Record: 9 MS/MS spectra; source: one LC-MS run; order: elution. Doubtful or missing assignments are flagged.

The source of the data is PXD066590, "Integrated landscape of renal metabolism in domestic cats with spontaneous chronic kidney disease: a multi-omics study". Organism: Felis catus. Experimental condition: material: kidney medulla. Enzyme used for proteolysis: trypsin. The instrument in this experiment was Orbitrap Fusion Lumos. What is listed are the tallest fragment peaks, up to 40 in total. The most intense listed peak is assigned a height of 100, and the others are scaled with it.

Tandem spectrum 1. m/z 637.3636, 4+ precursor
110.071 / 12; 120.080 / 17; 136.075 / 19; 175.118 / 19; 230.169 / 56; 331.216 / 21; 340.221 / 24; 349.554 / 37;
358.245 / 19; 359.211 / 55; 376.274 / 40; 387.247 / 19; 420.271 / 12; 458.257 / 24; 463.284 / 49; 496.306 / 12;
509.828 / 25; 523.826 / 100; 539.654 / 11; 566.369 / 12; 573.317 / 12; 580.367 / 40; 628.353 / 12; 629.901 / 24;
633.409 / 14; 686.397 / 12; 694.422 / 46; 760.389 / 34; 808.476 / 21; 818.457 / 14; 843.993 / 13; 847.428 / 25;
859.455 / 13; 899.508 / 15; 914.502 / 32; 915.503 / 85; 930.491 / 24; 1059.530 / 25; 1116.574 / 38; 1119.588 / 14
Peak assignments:
y1	175.118
y6	760.389
y7	859.455
y8	930.491
y9	1059.530
b2^2+	358.245
b5^2+	523.826
b5^3+	349.554
b6^2+	580.367
b6^3+	387.247
b7^2+	629.901
b7^3+	420.271
b8^2+	694.422
b8^3+	463.284
b9^3+	496.306
b10^2+	808.476
b11^2+	843.993
imm(H)	110.071
whole tag	230.169
Sequence: (tmt)-K(tmt)QPPHLVEVEAVEQNITR isolated at M+1
Assignment confidence: 0.90

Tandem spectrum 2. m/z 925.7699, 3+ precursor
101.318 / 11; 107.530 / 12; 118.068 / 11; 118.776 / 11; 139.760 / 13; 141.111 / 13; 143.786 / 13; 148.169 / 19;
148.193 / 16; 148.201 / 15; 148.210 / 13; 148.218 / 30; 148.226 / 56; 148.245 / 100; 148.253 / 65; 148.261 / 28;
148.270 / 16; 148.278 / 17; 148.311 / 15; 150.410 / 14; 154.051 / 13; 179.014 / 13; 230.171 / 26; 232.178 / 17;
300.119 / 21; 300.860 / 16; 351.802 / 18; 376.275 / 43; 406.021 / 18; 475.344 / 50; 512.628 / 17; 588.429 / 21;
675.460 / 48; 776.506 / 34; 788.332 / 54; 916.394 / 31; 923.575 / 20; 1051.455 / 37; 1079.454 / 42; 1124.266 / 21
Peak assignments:
y1	376.275
y2	475.344
y3	588.429
y4	675.460
y5	776.506
y6	923.575
b6	788.332
b7	916.394
b8	1079.454
a8	1051.455
internal-PDS	300.119
whole tag	230.171
Sequence: SHRYEDQYPDSTEEDFTSLVK(tmt)
Assignment confidence: 0.90

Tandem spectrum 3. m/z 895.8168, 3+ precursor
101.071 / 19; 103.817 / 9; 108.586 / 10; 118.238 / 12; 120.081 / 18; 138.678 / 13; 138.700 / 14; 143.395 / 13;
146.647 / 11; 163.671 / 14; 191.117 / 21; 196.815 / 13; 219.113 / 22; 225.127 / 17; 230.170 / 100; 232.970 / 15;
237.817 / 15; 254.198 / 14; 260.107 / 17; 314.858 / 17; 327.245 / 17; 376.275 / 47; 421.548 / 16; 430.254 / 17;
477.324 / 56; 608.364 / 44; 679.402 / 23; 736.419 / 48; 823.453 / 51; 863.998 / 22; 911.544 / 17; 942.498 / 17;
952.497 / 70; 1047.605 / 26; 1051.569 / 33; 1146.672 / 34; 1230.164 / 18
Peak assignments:
y1	376.275
y2	477.324
y3	608.364
y4	679.402
y5	736.419
y6	823.453
y7	952.497
y8	1051.569
b2	219.113
b7	1047.605
b8	1146.672
a2	191.117
internal-VC(cam)	260.107
imm(Q)	101.071
imm(F)	120.081
whole tag	230.170
Sequence: FAQTLEK(tmt)VC(cam)VQTVESGAMTK(tmt)
Assignment confidence: 0.99

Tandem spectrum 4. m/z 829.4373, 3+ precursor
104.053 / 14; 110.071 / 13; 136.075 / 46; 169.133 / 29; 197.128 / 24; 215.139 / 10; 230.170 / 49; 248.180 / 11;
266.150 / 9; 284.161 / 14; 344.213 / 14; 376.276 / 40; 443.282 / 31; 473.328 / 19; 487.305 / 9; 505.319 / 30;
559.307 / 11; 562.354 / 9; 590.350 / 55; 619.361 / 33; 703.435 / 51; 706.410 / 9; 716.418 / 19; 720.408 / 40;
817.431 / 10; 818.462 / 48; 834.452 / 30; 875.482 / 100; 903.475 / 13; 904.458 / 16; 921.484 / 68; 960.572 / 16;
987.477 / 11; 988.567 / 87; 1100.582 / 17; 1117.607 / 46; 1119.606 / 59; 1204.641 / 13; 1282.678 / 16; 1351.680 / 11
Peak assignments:
y1	376.276
y2	505.319
y3	619.361
y4	720.408
y5	834.452
y6	921.484
y8	1117.607
y8^2+	559.307
y9	1204.641
b1	344.213
b2	443.282
b3	590.350
b4	703.435
b5	818.462
b6	875.482
b7	988.567
b8	1119.606
b9	1282.678
y2-H2O	487.305
y5-NH3	817.431
y6-H2O	903.475
y6-NH3	904.458
y8-NH3	1100.582
a3	562.354
a7	960.572
internal-PV-CO	169.133
internal-PV	197.128
internal-SPV-H2O	266.150
internal-SPV	284.161
imm(M)	104.053
imm(Y)	136.075
whole tag	230.170
Sequence: (tmt)-NVFIN(deam)GIMYSPVSNTNEK(tmt)
Assignment confidence: 0.99

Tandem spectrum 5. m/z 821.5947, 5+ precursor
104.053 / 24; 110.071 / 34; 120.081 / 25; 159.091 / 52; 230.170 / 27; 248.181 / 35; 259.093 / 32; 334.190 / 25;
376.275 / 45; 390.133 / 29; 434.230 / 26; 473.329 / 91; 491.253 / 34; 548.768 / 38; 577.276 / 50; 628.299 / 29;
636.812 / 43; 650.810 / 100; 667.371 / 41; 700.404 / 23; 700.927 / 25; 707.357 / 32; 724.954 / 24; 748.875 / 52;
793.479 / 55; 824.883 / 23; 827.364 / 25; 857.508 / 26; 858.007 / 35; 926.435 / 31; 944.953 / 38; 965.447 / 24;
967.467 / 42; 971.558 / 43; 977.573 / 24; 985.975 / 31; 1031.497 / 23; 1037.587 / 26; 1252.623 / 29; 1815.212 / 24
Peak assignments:
y6	827.364
y7	926.435
y10	1252.623
y16^2+	967.467
y17^2+	1031.497
b4	667.371
b4^2+	334.190
b6^2+	434.230
b7^2+	491.253
b8^2+	548.768
b9^2+	577.276
b10^2+	650.810
b11^2+	707.357
b15^2+	965.447
b12-H2O^2+	748.875
internal-EE	259.093
imm(H)	110.071
imm(F)	120.081
imm(W)	159.091
whole tag	230.170
Sequence: (tmt)-TQAHAENN(deam)GFITWNDIQAC(cam)VDHVNLVVQEEHER
Assignment confidence: 0.90

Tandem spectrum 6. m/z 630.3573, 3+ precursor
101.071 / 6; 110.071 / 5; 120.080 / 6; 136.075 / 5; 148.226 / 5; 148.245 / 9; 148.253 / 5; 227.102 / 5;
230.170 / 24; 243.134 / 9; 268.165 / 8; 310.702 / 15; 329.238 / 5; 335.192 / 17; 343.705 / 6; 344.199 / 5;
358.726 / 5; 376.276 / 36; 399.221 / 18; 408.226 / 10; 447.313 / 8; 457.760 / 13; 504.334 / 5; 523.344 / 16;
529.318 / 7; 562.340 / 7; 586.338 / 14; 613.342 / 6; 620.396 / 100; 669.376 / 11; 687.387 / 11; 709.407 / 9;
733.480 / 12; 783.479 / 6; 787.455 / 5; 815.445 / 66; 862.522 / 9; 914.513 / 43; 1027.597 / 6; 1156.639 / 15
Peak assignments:
y1	376.276
y2	523.344
y3^2+	343.705
y4	815.445
y4^2+	408.226
y5	914.513
y5^2+	457.760
y6	1027.597
b1	329.238
y3-NH3	669.376
y3-NH3^2+	335.192
y4-H2O^2+	399.221
imm(F)	120.080
imm(Y)	136.075
whole tag	230.170
Sequence: (tmt)-VTC(cam)RDLVEYFK(tmt) isolated at M+1
Assignment confidence: 0.90

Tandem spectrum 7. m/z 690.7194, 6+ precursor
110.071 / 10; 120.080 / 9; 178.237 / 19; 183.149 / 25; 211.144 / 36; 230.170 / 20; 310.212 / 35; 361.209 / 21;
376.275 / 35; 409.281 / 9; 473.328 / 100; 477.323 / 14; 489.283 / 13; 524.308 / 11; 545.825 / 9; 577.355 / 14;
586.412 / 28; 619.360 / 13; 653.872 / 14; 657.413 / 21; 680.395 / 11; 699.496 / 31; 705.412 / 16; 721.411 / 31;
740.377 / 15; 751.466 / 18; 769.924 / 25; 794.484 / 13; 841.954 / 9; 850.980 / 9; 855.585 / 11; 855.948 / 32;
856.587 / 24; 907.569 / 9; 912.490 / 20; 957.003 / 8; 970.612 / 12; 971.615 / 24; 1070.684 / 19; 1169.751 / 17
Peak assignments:
y1	376.275
y2	473.328
y3	586.412
y4	699.496
y6	855.585
y7	970.612
internal-PIV	310.212
internal-PIVV	409.281
internal-PIVVD	524.308
imm(H)	110.071
imm(F)	120.080
whole tag	230.170
Sequence: (tmt)-M(ox)K(tmt)FFTIDLYGDSREN(deam)HAFLPIVVDGVLLPK(tmt)
Assignment confidence: 0.55

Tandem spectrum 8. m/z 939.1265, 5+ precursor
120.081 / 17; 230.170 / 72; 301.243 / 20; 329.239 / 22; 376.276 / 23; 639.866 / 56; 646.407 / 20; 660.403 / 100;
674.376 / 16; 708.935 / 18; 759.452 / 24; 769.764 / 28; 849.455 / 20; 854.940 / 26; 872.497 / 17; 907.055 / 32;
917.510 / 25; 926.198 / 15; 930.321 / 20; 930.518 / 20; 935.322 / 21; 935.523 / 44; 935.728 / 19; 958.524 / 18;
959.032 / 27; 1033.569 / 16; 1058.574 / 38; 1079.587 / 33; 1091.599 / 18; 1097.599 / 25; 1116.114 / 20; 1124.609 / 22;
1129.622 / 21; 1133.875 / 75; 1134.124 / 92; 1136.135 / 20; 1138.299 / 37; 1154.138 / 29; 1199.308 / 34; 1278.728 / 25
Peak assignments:
y1	376.276
y7	1278.728
y7^2+	639.866
y10^2+	854.940
y11^2+	1033.569
y12^2+	1097.599
y13^2+	1154.138
y13^3+	769.764
y21^3+	1058.574
y23^3+	1124.609
b1	329.239
b5	849.455
b7^2+	660.403
b8^2+	708.935
b9^2+	759.452
b11^2+	872.497
b13^2+	958.524
b15^2+	1079.587
b16^2+	1136.135
b23^3+	1138.299
a1	301.243
prec-H2O^5+	935.322
prec-NH3^5+	935.523
whole tag	230.170
prec-NH3^5+ isotope	935.728
b13^2+ isotope	959.032
Sequence: (tmt)-VYVEELK(tmt)PTPEGDLEILLQK(tmt)WEN(deam)GEC(cam)AQK(tmt)K(tmt) isolated at M+1
Assignment confidence: 0.90

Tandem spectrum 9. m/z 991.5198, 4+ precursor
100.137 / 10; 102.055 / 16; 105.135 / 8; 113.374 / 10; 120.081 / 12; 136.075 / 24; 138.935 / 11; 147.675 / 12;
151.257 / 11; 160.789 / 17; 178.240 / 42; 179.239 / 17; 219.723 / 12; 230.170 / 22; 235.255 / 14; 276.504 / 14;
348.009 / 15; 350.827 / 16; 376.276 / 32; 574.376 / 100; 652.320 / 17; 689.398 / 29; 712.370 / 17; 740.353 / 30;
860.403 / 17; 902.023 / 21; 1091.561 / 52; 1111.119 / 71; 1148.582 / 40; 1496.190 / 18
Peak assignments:
y1	376.276
y3	574.376
y12^2+	902.023
y16^2+	1111.119
b8	1091.561
b9	1148.582
imm(E)	102.055
imm(F)	120.081
imm(Y)	136.075
whole tag	230.170
Sequence: (tmt)-IMQSSSEVGYDAMLGDFVNMVEK(tmt)GIIDPTK(tmt) isolated at M+1
Assignment confidence: 0.60